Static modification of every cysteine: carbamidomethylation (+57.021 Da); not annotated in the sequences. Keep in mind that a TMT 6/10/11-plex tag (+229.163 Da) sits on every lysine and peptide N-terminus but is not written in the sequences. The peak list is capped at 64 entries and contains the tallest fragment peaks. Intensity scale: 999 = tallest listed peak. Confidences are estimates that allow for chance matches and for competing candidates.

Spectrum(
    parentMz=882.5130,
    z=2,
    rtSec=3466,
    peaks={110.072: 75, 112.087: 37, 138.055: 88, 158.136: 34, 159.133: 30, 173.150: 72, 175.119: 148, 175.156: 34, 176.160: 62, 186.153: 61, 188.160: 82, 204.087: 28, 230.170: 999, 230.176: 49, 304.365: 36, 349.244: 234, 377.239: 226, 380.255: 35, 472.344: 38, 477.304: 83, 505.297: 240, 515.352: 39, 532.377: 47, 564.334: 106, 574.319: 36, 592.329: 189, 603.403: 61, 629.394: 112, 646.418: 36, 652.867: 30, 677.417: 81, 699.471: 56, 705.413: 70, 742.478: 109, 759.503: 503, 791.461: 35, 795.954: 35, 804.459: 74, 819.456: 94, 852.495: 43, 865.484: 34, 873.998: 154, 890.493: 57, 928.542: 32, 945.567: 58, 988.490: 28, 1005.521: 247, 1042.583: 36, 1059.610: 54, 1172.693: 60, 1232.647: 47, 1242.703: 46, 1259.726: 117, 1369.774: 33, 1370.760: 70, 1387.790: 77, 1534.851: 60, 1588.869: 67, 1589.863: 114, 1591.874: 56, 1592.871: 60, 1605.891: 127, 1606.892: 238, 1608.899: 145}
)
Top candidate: FQSLNADINKR
Confidence in the match: 99%
Could also be: none
Theoretical neutral mass: 1763.0096 Da
Mass error: +1.1 ppm
Intensity explained: 70%
Source protein: Leukocyte elastase inhibitor (SERPINB1, P30740)
Position in protein: 70-80
Protein's organism: Homo sapiens
Observed mass: 1763.011 Da
Order not shown by the fragments: none
Peaks accounted for:
* 175.119 = y1
* 532.377 = y2
* 646.418 = y3
* 759.503 = y4
* 945.567 = y6
* 1059.610 = y7
* 1172.693 = y8
* 1259.726 = y9
* 1387.790 = y10
* 377.239 = b1
* 505.297 = b2
* 592.329 = b3
* 705.413 = b4
* 819.456 = b5
* 890.493 = b6
* 1005.521 = b7
* 1232.647 = b9
* 515.352 = y2-NH3
* 629.394 = y3-NH3
* 742.478 = y4-NH3
* 928.542 = y6-NH3
* 1042.583 = y7-NH3
* 1242.703 = y9-NH3
* 1369.774 = y10-H2O
* 1370.760 = y10-NH3
* 574.319 = b3-H2O
* 988.490 = b7-NH3
* 349.244 = a1
* 477.304 = a2
* 564.334 = a3
* 677.417 = a4
* 791.461 = a5
* 873.998 = parent-NH3^2+
* 112.087 = immonium R-NH3
* 230.170 = cleaved tag

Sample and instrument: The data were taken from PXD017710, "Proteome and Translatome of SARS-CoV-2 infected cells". Organism: Homo sapiens. Conditions of this sample: run type: fraction series; material: cells; fraction: 7. The sample was digested using trypsin. Instrument: Q Exactive HF (fragmentation by HCD).